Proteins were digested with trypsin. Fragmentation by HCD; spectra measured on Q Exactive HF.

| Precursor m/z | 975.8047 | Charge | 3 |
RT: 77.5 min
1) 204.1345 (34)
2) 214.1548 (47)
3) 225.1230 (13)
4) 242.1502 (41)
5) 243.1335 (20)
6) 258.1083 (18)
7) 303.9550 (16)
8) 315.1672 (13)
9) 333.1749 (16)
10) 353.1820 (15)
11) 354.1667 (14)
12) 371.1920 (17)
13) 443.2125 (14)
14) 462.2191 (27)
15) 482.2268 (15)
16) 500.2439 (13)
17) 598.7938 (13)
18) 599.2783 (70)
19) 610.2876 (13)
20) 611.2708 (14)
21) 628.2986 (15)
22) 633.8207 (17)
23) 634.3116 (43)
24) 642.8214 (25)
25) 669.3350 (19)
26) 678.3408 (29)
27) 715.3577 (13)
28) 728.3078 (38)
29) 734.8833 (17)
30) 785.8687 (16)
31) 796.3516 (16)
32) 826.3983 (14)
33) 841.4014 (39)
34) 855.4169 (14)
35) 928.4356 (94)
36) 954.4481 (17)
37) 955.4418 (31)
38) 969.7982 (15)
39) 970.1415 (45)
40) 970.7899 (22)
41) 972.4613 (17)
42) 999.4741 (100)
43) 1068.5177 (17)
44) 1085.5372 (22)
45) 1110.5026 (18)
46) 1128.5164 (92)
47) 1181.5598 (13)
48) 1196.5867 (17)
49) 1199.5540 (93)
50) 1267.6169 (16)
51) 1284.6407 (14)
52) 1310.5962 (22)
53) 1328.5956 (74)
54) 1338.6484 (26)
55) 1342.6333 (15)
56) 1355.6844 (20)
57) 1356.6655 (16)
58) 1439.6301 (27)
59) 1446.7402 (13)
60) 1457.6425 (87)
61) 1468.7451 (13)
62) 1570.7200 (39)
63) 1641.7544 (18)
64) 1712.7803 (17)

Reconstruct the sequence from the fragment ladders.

Taking the precursor at m/z 975.8047 with its charge of 3+, we get a neutral mass of 2924.392 Da.

y series, read from the C-terminus, starting from water plus a proton (19.018):
y2 204.1345: +185.1167 = maybe G + K; order not shown
y3 333.1749: +129.0404 = E
y4 462.2191: +129.0442 = E
y5 599.2783: +137.0592 = H
y6 728.3078: +129.0295 = E
y7 841.4014: +113.0936 = L/I
y8 928.4356: +87.0342 = S
y9 999.4741: +71.0385 = A
y10 1128.5164: +129.0423 = E
y11 1199.5540: +71.0376 = A
y12 1328.5956: +129.0416 = E
y13 1457.6425: +129.0469 = E
y14 1570.7200: +113.0775 = L/I
y15 1641.7544: +71.0344 = A
y16 1712.7803: +71.0259 = A
Subtract the last y ion from the whole peptide (MH+): 1212.62 = an unassigned stretch

b series | from N-terminus | start H+ (1.007):
b2 242.1502: +241.1429 = maybe L/I + Q; order not shown
b3 371.1920: +129.0418 = E
b5 628.2986: +257.1066 = maybe A + W, or E + Q; order not shown
b 972.4613: +344.1627 = an unassigned stretch
b 1085.5372: +113.0759 = L/I
b 1284.6407: +199.1035 = maybe A + Q; order not shown
b 1355.6844: +71.0437 = A

The complement of y 1712.7803 lies 128.09 from b 1085.5372: Q

From these steps alone: [gap 241.1429]E[gap 257.1066][gap 344.1627]LQAALEEAEASLEHEE[gap 185.1167]. Leu and Ile weigh the same, so both are written L.

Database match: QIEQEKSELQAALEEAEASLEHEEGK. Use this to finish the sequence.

241.1429: QI, 241.143 by calculation
257.1066: QE, 257.101 by calculation
344.1627: KSE, 344.170 by calculation
185.1167: GK, 185.116 by calculation
Its calculated mass is 2924.389 Da, and the precursor gives 2924.392.

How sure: 0.99
Assignments: 204.13 = y2, 214.15 = a2, 225.12 = b2-NH3, 242.15 = b2, 243.13 = int IE, 258.11 = int EQ, 315.17 = y3-H2O, 333.17 = y3, 353.18 = b3-H2O, 354.17 = b3-NH3, 371.19 = b3, 443.21 = int ALEE, 462.22 = y4, 482.23 = b4-NH3, 500.24 = y9²⁺, 598.79 = b10-NH3²⁺, 599.28 = y5, 610.29 = b5-H2O, 611.27 = b5-NH3, 628.30 = b5, 633.82 = b11-H2O²⁺, 634.31 = b11-NH3²⁺, 642.82 = b11²⁺, 669.34 = b12-H2O²⁺, 678.34 = b12²⁺, 728.31 = y6, 734.88 = b13²⁺, 785.87 = y14²⁺, 826.40 = b7-NH3, 841.40 = y7, 855.42 = b15-NH3²⁺, 928.44 = y8, 954.45 = b8-H2O, 955.44 = b8-NH3, 969.80 = prec-H2O³⁺, 970.14 = prec-NH3³⁺, 972.46 = b8, 999.47 = y9, 1068.52 = b9-NH3, 1085.54 = b9, 1110.50 = y10-H2O, 1128.52 = y10, 1181.56 = y11-H2O, 1196.59 = b10-NH3, 1199.55 = y11, 1267.62 = b11-NH3, 1284.64 = b11, 1310.60 = y12-H2O, 1328.60 = y12, 1338.65 = b12-NH3, 1342.63 = y24²⁺, 1355.68 = b12, 1439.63 = y13-H2O, 1457.64 = y13, 1468.75 = b13, 1570.72 = y14, 1641.75 = y15, 1712.78 = y16